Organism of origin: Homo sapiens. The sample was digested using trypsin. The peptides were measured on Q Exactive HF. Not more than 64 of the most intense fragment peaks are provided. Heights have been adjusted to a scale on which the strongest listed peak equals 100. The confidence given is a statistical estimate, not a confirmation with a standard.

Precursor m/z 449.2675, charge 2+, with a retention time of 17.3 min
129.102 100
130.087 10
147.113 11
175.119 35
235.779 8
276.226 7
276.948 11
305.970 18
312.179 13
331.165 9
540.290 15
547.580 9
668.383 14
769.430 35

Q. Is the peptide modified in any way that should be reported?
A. No, nothing to report.

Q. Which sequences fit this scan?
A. KTKVEHR
Est. probability: 0.99
Other possibilities: n/a

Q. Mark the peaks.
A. {"y1": 175.12, "y2": 312.18, "y4": 540.29, "y5": 668.38, "y6": 769.43}